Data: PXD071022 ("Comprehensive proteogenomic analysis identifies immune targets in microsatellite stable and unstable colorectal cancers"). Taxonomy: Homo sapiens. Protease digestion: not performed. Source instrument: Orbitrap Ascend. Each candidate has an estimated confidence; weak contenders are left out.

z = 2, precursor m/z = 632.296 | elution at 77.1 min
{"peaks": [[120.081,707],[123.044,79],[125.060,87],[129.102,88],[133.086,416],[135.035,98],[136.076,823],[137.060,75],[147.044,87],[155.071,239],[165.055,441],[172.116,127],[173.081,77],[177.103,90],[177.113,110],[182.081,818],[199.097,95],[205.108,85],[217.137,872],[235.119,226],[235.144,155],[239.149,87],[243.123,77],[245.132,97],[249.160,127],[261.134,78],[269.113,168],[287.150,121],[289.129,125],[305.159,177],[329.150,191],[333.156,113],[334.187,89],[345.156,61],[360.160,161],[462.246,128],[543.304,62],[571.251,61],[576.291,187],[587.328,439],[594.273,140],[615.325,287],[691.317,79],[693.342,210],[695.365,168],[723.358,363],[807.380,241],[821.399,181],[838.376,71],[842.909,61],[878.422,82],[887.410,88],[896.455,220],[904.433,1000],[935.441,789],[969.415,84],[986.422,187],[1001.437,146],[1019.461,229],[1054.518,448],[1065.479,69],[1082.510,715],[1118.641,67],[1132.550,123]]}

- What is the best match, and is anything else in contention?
  MLDPHVQGGFY - secure

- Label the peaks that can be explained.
  182.081 = y1, 329.150 = y2, 571.251 = y5, 807.380 = y7, 904.433 = y8, 1019.461 = y9, 1132.550 = y10, 245.132 = b2, 360.160 = b3, 594.273 = b5, 693.342 = b6, 821.399 = b7, 878.422 = b8, 935.441 = b9, 1082.510 = b10, 887.410 = y8-NH3, 1065.479 = b10-NH3, 217.137 = a2, 1054.518 = a10, 235.119 = internal-PH, 334.187 = internal-PHV, 462.246 = internal-PHVQ, 576.291 = internal-PHVQGG, 120.081 = F immonium, 136.076 = Y immonium

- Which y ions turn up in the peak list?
  y1, y2, y5, y7, y8, y9 and y10.

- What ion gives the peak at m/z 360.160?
  The peak at m/z 360.160 belongs to b3, i.e. the first 3 residues (MLD), charge 1+.

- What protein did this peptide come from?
  Forkhead box protein L1 (FOXL1, Q12952), residues 313 to 323.

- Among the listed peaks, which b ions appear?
  b2, b3, b5, b6, b7, b8, b9 and b10.